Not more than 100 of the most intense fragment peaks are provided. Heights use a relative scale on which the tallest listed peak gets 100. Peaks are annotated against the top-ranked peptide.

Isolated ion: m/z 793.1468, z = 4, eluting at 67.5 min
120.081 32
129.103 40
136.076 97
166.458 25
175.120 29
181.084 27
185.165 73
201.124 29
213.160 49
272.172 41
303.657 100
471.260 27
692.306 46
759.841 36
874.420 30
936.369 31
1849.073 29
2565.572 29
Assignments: y1+ +R (175.120); y2+ +P (272.172); y6+ (692.306); y8+ +ED (936.369); b2+ +IV (213.160); a2+ (185.165); int. LNKD (471.260); Imm-F (120.081); Imm-Y (136.076)
Suggested sequence: IVLFDTLLEEYSVLNKDIQEDSGM(+15.99)EPR [0.60]
Precursor neutral mass: 3168.558 Da

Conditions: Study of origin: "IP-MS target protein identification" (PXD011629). Antibody cross-linked to CNBr-activated Sepharose 4B, pull-down from membrane or nuclear extracts; target band excised from Coomassie-stained SDS-PAGE, in-gel digested; LC-MS/MS on Q Exactive or LTQ Orbitrap Velos. The sample: material: SDS-PAGE gel band of immunoprecipitate; treatment: immunoprecipitation with monoclonal antibody; extract: antibody pull-down, in-gel digest. The digestion used trypsin. Fragmentation method: HCD.